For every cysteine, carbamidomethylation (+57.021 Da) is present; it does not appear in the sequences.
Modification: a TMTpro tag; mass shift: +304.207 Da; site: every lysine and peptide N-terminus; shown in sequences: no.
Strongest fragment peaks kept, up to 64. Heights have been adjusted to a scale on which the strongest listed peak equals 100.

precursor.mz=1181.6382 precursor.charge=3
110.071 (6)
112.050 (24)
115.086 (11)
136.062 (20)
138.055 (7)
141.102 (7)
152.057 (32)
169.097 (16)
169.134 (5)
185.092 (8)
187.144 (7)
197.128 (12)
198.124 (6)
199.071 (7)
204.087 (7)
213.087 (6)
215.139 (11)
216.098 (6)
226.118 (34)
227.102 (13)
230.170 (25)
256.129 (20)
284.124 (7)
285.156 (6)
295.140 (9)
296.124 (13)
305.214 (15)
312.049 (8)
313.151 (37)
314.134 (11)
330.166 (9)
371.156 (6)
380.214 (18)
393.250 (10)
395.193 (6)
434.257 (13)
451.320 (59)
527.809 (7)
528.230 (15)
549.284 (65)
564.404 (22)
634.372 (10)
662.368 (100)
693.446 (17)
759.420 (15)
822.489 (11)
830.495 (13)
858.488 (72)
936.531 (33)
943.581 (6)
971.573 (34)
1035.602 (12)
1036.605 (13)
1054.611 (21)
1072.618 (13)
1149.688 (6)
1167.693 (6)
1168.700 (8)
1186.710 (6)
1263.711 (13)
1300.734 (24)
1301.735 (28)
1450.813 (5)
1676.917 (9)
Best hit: EDLPVITIDPASPQSPESVDLVNEELK
Posterior probability: 99%
Molecular formula: C144[13C]14H258N32[15N]4O54; Backbone bonds with an ion: 15 of 26; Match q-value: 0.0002; Protein: Sodium/hydrogen exchanger 1 (SLC9A1, P19634); Protein's organism: Homo sapiens; Order taken from the database: I8-D9, P10-V19, D20-L21
Ion assignments:
int. PA-CO: 141.102
int. PA: 169.097
int. PV-CO: 169.134
int. SP: 185.092
int. IT-CO: 187.144
int. PV: 197.128
int. PQ-CO: 198.124
int. DP: 213.087
int. IT: 215.139
int. QS: 216.098
int. PQ: 226.118
int. PE: 227.102
int. PAS: 256.129
int. DPA: 284.124
int. SPQ-H2O: 295.140
int. SPE-H2O: 296.124
whole tag: 305.214
int. SPQ: 313.151
int. SPE: 314.134
int. TID: 330.166
int. DPAS: 371.156
b1: 434.257
y1: 451.320
int. PESVD: 528.230
b2: 549.284
y2: 564.404
a3: 634.372
b3: 662.368
y3: 693.446
b4: 759.420
y4: 822.489
a5: 830.495
b5: 858.488
y5: 936.531
a6: 943.581
b6: 971.573
y6: 1035.602
y6 13C: 1036.605
b7-H2O: 1054.611
b7: 1072.618
b8-H2O: 1167.693
b8-H2O 13C: 1168.700
y8: 1263.711
b9: 1300.734
b9 13C: 1301.735
b11-H2O: 1450.813

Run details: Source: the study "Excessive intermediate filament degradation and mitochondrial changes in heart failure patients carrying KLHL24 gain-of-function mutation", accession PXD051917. Biological source: Homo sapiens. The digesting enzyme was trypsin. MS instrument: Orbitrap Exploris 480 | fragmentation: HCD.